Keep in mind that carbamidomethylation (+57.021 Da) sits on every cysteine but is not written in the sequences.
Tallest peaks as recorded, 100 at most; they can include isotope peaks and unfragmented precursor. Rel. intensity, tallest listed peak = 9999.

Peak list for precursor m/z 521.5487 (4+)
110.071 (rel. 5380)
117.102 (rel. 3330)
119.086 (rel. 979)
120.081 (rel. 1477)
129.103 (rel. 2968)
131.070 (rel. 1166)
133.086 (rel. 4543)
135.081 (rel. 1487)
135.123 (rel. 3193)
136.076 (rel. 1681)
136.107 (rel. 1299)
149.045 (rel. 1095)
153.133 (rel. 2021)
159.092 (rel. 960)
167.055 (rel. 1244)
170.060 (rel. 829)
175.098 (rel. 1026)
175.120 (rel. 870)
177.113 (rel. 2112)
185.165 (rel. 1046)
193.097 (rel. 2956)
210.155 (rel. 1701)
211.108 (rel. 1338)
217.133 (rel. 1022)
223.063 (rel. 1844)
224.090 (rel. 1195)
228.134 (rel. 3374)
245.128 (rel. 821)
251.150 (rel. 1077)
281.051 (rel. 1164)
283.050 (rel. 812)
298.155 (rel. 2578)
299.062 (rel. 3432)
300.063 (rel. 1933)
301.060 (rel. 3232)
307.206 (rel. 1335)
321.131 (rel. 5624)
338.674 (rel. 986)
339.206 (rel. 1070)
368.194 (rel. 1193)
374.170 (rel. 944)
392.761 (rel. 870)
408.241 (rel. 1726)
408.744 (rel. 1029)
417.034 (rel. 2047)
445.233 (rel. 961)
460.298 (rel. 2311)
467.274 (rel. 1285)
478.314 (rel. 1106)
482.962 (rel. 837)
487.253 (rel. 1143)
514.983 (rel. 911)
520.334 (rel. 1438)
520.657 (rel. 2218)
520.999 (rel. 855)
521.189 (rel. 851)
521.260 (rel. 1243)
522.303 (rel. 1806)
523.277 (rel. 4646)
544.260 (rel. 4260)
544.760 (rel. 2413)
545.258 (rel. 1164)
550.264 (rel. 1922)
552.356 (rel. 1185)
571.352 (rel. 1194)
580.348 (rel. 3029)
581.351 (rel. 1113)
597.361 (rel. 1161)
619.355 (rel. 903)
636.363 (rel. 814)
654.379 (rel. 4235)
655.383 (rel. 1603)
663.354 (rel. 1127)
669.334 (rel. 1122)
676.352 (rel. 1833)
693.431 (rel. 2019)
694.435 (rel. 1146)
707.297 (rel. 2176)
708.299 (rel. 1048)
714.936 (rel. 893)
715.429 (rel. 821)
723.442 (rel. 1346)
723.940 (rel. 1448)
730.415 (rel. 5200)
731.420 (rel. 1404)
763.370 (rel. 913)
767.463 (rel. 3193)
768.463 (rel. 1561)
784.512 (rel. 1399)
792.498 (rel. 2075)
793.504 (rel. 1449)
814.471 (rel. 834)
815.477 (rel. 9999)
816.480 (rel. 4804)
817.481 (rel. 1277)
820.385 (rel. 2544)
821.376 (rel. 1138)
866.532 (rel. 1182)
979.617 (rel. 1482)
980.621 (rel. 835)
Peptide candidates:
- K[+6.0201]AQDEGHLSDIVPFK[+6.0201]VPGK[+6.0201] - 60%
Assignments:
110.071	immonium H
120.081	immonium F
135.123	y1-H2O
136.107	y1-NH3
153.133	y1
210.155	y2
307.206	y3
392.761	y7++
544.260	b10++
544.760	b10++ 13C
545.258	b10++ 13C2
784.512	y7

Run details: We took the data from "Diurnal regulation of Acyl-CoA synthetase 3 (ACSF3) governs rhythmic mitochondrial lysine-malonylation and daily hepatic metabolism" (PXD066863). Sample organism: Mus musculus. The study asks how the mitochondrial enzyme ACSF3 drives daily rhythms of protein lysine malonylation and hepatic metabolism. Livers from control shRNA and Acsf3 knockdown mice were collected around the clock, spiked with a common heavy SILAC liver reference, and malonylated peptides were enriched and quantified. Conditions of this sample: material: liver; genotype: Acsf3 knockdown (sh-Acsf3); time: 21 hour; extract: anti-malonyl-lysine antibody enrichment; spike-in: heavy SILAC liver reference mix. Digestion was done with trypsin. For these measurements the instrument was Orbitrap Exploris 480 and fragmentation was done by HCD.